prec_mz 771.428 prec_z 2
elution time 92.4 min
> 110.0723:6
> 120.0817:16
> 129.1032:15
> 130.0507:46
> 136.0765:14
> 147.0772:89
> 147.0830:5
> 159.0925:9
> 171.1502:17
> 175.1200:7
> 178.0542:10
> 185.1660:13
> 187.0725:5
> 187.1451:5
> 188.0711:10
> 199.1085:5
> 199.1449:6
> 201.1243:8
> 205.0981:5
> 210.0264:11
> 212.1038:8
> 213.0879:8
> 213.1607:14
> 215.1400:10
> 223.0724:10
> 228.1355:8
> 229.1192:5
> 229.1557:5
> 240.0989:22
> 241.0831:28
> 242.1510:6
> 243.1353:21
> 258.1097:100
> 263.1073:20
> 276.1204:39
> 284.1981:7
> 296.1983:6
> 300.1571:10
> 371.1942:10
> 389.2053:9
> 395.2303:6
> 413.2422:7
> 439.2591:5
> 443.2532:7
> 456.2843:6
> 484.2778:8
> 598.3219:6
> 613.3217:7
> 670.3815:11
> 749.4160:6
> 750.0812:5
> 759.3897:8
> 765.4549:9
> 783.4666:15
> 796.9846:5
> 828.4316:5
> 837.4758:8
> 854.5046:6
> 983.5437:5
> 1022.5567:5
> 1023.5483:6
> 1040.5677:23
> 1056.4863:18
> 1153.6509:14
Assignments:
147.0772	y1 +Q
276.1204	y2 +E
389.2053	y3 +I
759.3897	y7
213.1607	b2 +VL
443.2532	b4 +ET
670.3815	b6 +IN
783.4666	b7 +L
854.5046	b8 +A
983.5437	b9 +E
1040.5677	b10 +G
1153.6509	b11 +L
130.0507	y1-NH3
258.1097	y2-H2O
371.1942	y3-H2O
484.2778	y4-H2O
765.4549	b7-H2O
837.4758	b8-NH3
1022.5567	b10-H2O
1023.5483	b10-NH3
185.1660	a2
187.0725	internal EG
187.1451	internal TI-CO
215.1400	internal TI
228.1355	internal IN
243.1353	internal LE
284.1981	internal GLI
300.1571	internal EGL
413.2422	internal EGLI
Sequence: VLETINLAEGLIEQ
How sure: 0.99
Modified residues: none; Formula: C68H116N16O24; Calculated mass: 1540.8348 Da; Matched intensity: 61%; Cleavages seen: 10 of 13; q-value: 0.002; Precursor neutral mass: 1540.841 Da; Order taken from the database: V1-L2, E3-T4, I5-N6

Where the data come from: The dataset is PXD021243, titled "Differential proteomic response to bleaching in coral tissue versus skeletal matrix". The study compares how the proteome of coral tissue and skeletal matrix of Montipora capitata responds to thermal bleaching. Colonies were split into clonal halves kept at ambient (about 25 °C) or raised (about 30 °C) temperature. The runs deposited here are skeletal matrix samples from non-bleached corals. Experimental condition: organism: Montipora capitata; material: skeletal matrix; treatment: non-bleached. Proteolytic enzyme: trypsin. The mass spectrometer used was Q Exactive, with HCD as the fragmentation method.